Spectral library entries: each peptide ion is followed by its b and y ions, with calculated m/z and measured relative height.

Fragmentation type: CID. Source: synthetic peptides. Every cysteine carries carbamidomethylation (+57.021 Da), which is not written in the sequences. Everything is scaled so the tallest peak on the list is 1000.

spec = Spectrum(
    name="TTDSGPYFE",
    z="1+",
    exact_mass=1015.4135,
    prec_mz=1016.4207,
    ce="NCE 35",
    ions={
    915.37: (20, "y8"),
    869.37: (1000, "b8"),
    814.33: (200, "y7"),
    722.30: (190, "b7"),
    699.30: (230, "y6"),
    612.27: (230, "y5"),
    559.24: (20, "b6"),
    555.24: (480, "y4"),
    458.19: (20, "y3"),
    405.16: (40, "b4"),
    318.13: (20, "b3"),
    295.13: (20, "y2")
}
)

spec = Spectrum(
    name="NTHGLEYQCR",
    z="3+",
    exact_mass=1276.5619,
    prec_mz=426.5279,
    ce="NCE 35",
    ions={
    815.37: (50, "b7"),
    755.31: (50, "y5"),
    652.30: (350, "b6"),
    626.27: (490, "y4"),
    582.27: (80, "y9(2+)"),
    552.23: (30, "b9(2+)"),
    531.74: (70, "y8(2+)"),
    523.26: (160, "b5"),
    472.22: (250, "b8(2+)"),
    463.21: (1000, "y3"),
    410.18: (10, "b4"),
    408.19: (340, "b7(2+)"),
    378.16: (90, "y5(2+)"),
    335.15: (530, "y2"),
    326.66: (260, "b6(2+)"),
    313.64: (660, "y4(2+)"),
    262.13: (50, "b5(2+)"),
    232.11: (100, "y3(2+)"),
    216.10: (10, "b2"),
    175.12: (60, "y1"),
    168.08: (10, "y2(2+)")
}
)

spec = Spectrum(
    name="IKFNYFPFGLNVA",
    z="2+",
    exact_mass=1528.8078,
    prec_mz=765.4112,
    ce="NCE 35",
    ions={
    1341.70: (70, "b11"),
    1288.64: (110, "y11"),
    1227.66: (190, "b10"),
    1141.57: (30, "y10"),
    1114.57: (50, "b9"),
    1057.55: (150, "b8"),
    1027.52: (50, "y9"),
    910.48: (40, "b7"),
    864.46: (490, "y8"),
    813.43: (920, "b6"),
    720.89: (970, "b12(2+)"),
    717.39: (1000, "y7"),
    708.87: (20, "y12(2+)"),
    671.35: (210, "b11(2+)"),
    666.36: (360, "b5"),
    620.34: (30, "y6"),
    614.33: (30, "b10(2+)"),
    529.28: (60, "b8(2+)"),
    503.30: (20, "b4"),
    473.27: (20, "y5"),
    416.25: (10, "y4"),
    389.25: (20, "b3"),
    303.17: (20, "y3"),
    242.19: (20, "b2")
}
)

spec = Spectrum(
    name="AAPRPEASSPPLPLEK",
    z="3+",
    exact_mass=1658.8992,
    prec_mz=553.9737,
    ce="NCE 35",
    ions={
    880.51: (30, "y8"),
    867.43: (430, "b9"),
    794.94: (150, "y15(2+)"),
    793.48: (390, "y7"),
    780.40: (90, "b8"),
    759.42: (690, "y14(2+)"),
    757.40: (30, "b15(2+)"),
    696.43: (220, "y6"),
    693.37: (50, "b7"),
    622.33: (10, "b6"),
    587.81: (50, "b12(2+)"),
    531.27: (10, "b11(2+)"),
    486.29: (40, "y4"),
    484.28: (20, "y9(2+)"),
    482.75: (130, "b10(2+)"),
    440.76: (130, "y8(2+)"),
    434.22: (190, "b9(2+)"),
    397.24: (1000, "y7(2+)"),
    396.24: (20, "b4"),
    390.70: (40, "b8(2+)"),
    348.72: (10, "y6(2+)"),
    276.16: (10, "y2"),
    247.15: (20, "b5(2+)")
}
)

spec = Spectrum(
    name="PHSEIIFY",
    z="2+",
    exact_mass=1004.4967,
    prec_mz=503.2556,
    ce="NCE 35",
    ions={
    824.43: (820, "b7"),
    677.36: (1000, "b6"),
    564.28: (210, "b5"),
    451.19: (20, "b4"),
    442.23: (110, "y3"),
    412.72: (300, "b7(2+)"),
    339.18: (20, "b6(2+)"),
    329.15: (830, "y2"),
    235.12: (10, "b2"),
    182.08: (310, "y1")
}
)

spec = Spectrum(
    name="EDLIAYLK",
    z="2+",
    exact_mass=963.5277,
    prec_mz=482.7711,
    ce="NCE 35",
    ions={
    818.43: (40, "b7"),
    720.47: (1000, "y6"),
    705.35: (10, "b6"),
    607.38: (870, "y5"),
    471.24: (20, "b4"),
    418.25: (20, "y7(2+)"),
    360.74: (30, "y6(2+)"),
    358.16: (330, "b3"),
    260.20: (30, "y2"),
    245.08: (730, "b2"),
    147.11: (20, "y1")
}
)

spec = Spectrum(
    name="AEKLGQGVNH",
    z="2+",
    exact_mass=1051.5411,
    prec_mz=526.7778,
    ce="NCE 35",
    ions={
    897.48: (270, "b9"),
    852.47: (120, "y8"),
    783.44: (150, "b8"),
    724.37: (650, "y7"),
    684.37: (20, "b7"),
    627.35: (150, "b6"),
    611.29: (850, "y6"),
    554.27: (30, "y5"),
    499.29: (120, "b5"),
    491.26: (100, "y9(2+)"),
    449.24: (20, "b9(2+)"),
    442.27: (460, "b4"),
    426.21: (1000, "y4"),
    369.19: (20, "y3"),
    342.69: (10, "b7(2+)"),
    329.18: (130, "b3"),
    270.12: (160, "y2"),
    201.09: (30, "b2"),
    156.08: (80, "y1")
}
)

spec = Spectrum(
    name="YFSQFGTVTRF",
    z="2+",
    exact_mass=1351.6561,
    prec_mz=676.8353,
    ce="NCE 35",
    ions={
    1189.60: (20, "y10"),
    1187.58: (20, "b10"),
    1042.53: (830, "y9"),
    1031.48: (30, "b9"),
    955.50: (150, "y8"),
    930.44: (70, "b8"),
    831.37: (40, "b7"),
    827.44: (570, "y7"),
    730.32: (30, "b6"),
    680.37: (60, "y6"),
    623.35: (160, "y5"),
    595.30: (210, "y10(2+)"),
    594.30: (450, "b10(2+)"),
    526.23: (90, "b4"),
    522.30: (340, "y4"),
    423.24: (360, "y3"),
    414.22: (20, "y7(2+)"),
    398.17: (170, "b3"),
    322.19: (120, "y2"),
    312.18: (110, "y5(2+)"),
    311.14: (1000, "b2")
}
)

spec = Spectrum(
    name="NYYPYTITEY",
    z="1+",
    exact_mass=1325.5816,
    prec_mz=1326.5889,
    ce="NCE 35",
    ions={
    1212.55: (30, "y9"),
    1145.52: (440, "b9"),
    1049.48: (520, "y8"),
    1016.47: (120, "b8"),
    915.42: (470, "b7"),
    886.42: (1000, "y7"),
    802.34: (80, "b6"),
    701.29: (60, "b5"),
    626.30: (40, "y5"),
    538.23: (20, "b4"),
    525.26: (30, "y4"),
    441.18: (60, "b3")
}
)

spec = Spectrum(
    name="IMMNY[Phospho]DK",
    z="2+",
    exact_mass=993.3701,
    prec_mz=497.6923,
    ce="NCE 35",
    ions={
    881.29: (130, "y6"),
    848.27: (30, "b6"),
    750.25: (1000, "y5"),
    733.24: (20, "b5"),
    619.21: (160, "y4"),
    505.17: (20, "y3"),
    490.22: (20, "b4"),
    441.15: (70, "y6(2+)"),
    376.17: (40, "b3"),
    375.63: (40, "y5(2+)"),
    262.14: (20, "y2"),
    245.13: (210, "b2")
}
)

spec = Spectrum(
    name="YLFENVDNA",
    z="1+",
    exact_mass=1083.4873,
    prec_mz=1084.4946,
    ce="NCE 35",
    ions={
    995.45: (550, "b8"),
    921.43: (60, "y8"),
    881.40: (750, "b7"),
    808.35: (380, "y7"),
    766.38: (1000, "b6"),
    667.31: (270, "b5"),
    661.28: (120, "y6"),
    553.27: (100, "b4"),
    532.24: (180, "y5"),
    424.22: (40, "b3"),
    418.19: (10, "y4"),
    319.12: (10, "y3")
}
)

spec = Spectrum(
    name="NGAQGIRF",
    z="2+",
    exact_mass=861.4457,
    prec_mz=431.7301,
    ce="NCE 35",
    ions={
    748.41: (87, "y7"),
    697.37: (457, "b7"),
    691.39: (196, "y6"),
    620.35: (1000, "y5"),
    541.27: (217, "b6"),
    492.29: (1000, "y4"),
    374.71: (283, "y7(2+)"),
    371.17: (283, "b4"),
    349.19: (457, "b7(2+)"),
    346.20: (109, "y6(2+)"),
    322.19: (652, "y2"),
    310.68: (87, "y5(2+)"),
    246.65: (22, "y4(2+)"),
    243.11: (761, "b3"),
    172.07: (239, "b2"),
    166.09: (435, "y1")
}
)

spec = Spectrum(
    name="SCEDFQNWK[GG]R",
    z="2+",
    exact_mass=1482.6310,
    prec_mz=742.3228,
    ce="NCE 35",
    ions={
    1309.53: (270, "b9"),
    1236.58: (310, "y8"),
    1107.53: (420, "y7"),
    1067.39: (150, "b8"),
    992.51: (520, "y6"),
    881.31: (130, "b7"),
    845.44: (660, "y5"),
    767.27: (140, "b6"),
    717.38: (1000, "y4"),
    698.81: (170, "y9(2+)"),
    655.27: (40, "b9(2+)"),
    639.21: (200, "b5"),
    618.79: (210, "y8(2+)"),
    603.34: (550, "y3"),
    554.27: (30, "y7(2+)"),
    496.76: (80, "y6(2+)"),
    492.14: (280, "b4"),
    417.26: (480, "y2"),
    377.11: (140, "b3"),
    248.07: (120, "b2")
}
)